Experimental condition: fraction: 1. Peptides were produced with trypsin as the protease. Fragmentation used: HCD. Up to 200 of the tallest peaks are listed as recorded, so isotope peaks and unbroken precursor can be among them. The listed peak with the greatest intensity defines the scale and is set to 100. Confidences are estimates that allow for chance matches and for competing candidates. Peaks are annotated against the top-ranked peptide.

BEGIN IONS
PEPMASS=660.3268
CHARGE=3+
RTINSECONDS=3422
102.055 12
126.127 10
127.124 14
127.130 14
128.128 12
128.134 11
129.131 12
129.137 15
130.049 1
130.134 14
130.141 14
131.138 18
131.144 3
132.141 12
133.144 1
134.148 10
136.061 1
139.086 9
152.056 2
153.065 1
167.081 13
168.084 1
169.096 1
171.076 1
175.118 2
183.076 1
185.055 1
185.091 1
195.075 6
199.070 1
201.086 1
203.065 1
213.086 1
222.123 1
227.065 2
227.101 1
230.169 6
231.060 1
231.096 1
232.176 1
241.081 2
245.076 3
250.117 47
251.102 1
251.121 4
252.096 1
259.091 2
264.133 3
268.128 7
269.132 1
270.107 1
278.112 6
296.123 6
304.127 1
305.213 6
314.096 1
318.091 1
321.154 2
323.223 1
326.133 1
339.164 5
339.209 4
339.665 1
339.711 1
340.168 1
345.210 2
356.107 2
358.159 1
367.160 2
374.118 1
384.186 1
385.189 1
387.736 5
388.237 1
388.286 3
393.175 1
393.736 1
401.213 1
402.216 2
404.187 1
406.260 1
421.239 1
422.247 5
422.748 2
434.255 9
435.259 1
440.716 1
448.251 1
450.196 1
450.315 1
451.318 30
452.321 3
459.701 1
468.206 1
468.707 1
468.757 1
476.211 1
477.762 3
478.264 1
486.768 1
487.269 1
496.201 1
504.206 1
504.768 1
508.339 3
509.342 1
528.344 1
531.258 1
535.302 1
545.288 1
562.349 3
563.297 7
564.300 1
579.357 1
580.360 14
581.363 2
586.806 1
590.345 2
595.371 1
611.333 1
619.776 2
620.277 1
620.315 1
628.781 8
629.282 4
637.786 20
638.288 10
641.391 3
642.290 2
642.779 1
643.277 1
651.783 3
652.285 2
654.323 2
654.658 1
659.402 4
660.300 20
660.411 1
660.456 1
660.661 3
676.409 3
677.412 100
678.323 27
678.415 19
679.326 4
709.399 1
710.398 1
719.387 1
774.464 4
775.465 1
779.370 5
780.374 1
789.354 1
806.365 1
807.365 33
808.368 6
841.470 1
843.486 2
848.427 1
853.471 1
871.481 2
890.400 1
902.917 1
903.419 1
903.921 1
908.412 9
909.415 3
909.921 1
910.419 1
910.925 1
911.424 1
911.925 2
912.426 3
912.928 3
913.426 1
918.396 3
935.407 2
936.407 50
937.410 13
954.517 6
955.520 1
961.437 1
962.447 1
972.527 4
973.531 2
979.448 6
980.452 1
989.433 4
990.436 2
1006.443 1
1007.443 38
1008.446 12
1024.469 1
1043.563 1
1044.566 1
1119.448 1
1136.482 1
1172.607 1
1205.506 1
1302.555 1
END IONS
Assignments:
* 451.32 = y1
* 580.36 = y2
* 677.41 = y3
* 339.21 = y3(2+)
* 774.46 = y4
* 387.74 = y4(2+)
* 843.49 = y5
* 422.25 = y5(2+)
* 972.53 = y6
* 486.77 = y6(2+)
* 1043.56 = y7
* 1172.61 = y8
* 586.81 = y8(2+)
* 434.26 = b1
* 563.30 = b2
* 678.32 = b3
* 807.37 = b4
* 936.41 = b5
* 1007.44 = b6
* 1136.48 = b7
* 1205.51 = b8
* 1302.56 = b9
* 562.35 = y2-H2O
* 659.40 = y3-H2O
* 954.52 = y6-H2O
* 477.76 = y6-H2O(2+)
* 545.29 = b2-H2O
* 789.35 = b4-H2O
* 918.40 = b5-H2O
* 989.43 = b6-H2O
* 406.26 = a1
* 535.30 = a2
* 779.37 = a4
* 908.41 = a5
* 979.45 = a6
* 654.32 = precursor-H2O(3+)
* 139.09 = int. S(-18.01)P-CO
* 167.08 = int. S(-18.01)P
* 171.08 = int. ES(-18.01)-CO
* 183.08 = int. EA-H2O
* 199.07 = int. ES(-18.01)
* 201.09 = int. EA
* 227.07 = int. ED-H2O
* 227.10 = int. PE
* 231.10 = int. EE-CO
* 241.08 = int. EE-H2O
* 245.08 = int. ED
* 252.10 = int. AES(-18.01)-H2O
* 259.09 = int. EE
* 264.13 = int. S(-18.01)PP
* 270.11 = int. AES(-18.01)
* 278.11 = int. ES(-18.01)P-H2O
* 296.12 = int. ES(-18.01)P
* 356.11 = int. EDE-H2O
* 367.16 = int. AES(-18.01)P
* 374.12 = int. EDE
* 393.18 = int. ES(-18.01)PP
* 102.06 = immonium E
* 305.21 = intact tag
* 126.13 = tag reporter
* 127.12 = tag reporter
* 127.13 = tag reporter
* 128.13 = tag reporter
* 128.13 = tag reporter
* 129.13 = tag reporter
* 129.14 = tag reporter
* 130.13 = tag reporter
* 130.14 = tag reporter
* 131.14 = tag reporter
* 131.14 = tag reporter
* 132.14 = tag reporter
* 133.14 = tag reporter
* 134.15 = tag reporter
* 168.08 = int. S(-18.01)P iso1
* 339.71 = y3(2+) iso1
* 388.24 = y4(2+) iso1
* 422.75 = y5(2+) iso1
* 435.26 = b1 iso1
* 452.32 = y1 iso1
* 478.26 = y6-H2O(2+) iso1
* 487.27 = y6(2+) iso1
* 564.30 = b2 iso1
* 581.36 = y2 iso1
* 654.66 = precursor-H2O(3+) iso1
* 660.41 = y3-H2O iso1
* 678.42 = y3 iso1
* 679.33 = b3 iso1
* 775.47 = y4 iso1
* 780.37 = a4 iso1
* 808.37 = b4 iso1
* 909.42 = a5 iso1
* 910.42 = a5 iso2
* 937.41 = b5 iso1
* 955.52 = y6-H2O iso1
* 973.53 = y6 iso1
* 980.45 = a6 iso1
* 990.44 = b6-H2O iso1
* 1008.45 = b6 iso1
* 1044.57 = y7 iso1
Possible sequences: {"(+304.21)-EEDEEAES(-18.01)PPEK(+304.21)": "fairly high"}
PTMs: a TMTpro tag on the N-terminus, dehydration on S8 and a TMTpro tag on K12; Theoretical neutral mass: 1977.9664 Da; Backbone bonds with an ion: 11 of 11; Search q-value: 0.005; Neutral mass: 1977.959 Da; Residues whose order the peaks leave open: none